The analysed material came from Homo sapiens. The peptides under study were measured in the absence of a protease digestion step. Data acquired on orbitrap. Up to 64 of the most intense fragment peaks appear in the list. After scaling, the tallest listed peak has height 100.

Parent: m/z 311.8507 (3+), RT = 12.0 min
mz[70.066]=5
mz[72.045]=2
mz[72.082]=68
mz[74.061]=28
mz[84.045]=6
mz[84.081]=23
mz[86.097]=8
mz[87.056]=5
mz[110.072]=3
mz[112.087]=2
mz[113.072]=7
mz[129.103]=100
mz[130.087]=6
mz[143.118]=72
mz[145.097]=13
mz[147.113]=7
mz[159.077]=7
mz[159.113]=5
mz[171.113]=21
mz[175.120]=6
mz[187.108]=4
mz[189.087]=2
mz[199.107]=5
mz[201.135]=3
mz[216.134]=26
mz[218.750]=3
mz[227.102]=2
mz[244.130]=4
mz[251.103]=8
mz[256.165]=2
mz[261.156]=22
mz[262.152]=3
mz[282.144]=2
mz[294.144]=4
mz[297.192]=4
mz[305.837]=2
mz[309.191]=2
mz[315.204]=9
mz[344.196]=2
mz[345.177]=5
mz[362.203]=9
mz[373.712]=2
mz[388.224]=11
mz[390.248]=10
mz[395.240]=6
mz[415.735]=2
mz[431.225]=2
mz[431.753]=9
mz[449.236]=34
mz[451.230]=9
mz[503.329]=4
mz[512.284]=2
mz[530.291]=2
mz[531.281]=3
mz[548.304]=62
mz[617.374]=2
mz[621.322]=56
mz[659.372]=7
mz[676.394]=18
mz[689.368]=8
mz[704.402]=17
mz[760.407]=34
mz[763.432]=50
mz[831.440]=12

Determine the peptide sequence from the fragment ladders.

The uncharged mass of the precursor at m/z 311.8507 (3+) is 932.530 Da.

Reading from the C-terminal end, the y series starts at water plus a proton (19.018):
y1 147.113: +128.095 = K
y2 261.156: +114.043 = N
y3 362.203: +101.047 = T
y4 449.236: +87.033 = S
y5 548.304: +99.068 = V
y6 676.394: +128.090 = K
y7 763.432: +87.038 = S
From: last y ion; to: whole peptide (MH+); difference: 170.11 = maybe A + V, or G + L/I; order not shown

Reading, N- to C-terminus: (170.11 Da)SKVSTNK (unresolved stretches are given as masses).

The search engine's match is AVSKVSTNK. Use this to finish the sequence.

Gap 170.11 -> AV (170.106)
Calculated mass 932.529 Da; observed 932.530 Da.

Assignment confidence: 99%
Peak annotations:
y1	147.113
y1++	74.061
y2	261.156
y3	362.203
y4	449.236
y5	548.304
y6	676.394
y7	763.432
y8++	431.753
b2	171.113
y1-H2O	129.103
y1-NH3	130.087
y2-NH3	244.130
y3-H2O	344.196
y3-NH3	345.177
y4-H2O	431.225
y5-H2O	530.291
y5-NH3	531.281
y6-NH3	659.372
a2	143.118
int(VS-CO)	159.113
int(VS)	187.108
int(ST)	189.087
int(SK)	216.134
int(VSK-H2O)	297.192
int(VSK)	315.204
imm(V)	72.082
imm(K-NH3)	84.081
imm(N)	87.056
Likely interfering peptide: GTASNIKSR (3+, m/z 311.84): b2 159.077, y1 175.120, y2 262.152, y3 390.248, y4 503.329, y5 617.374, y6 704.402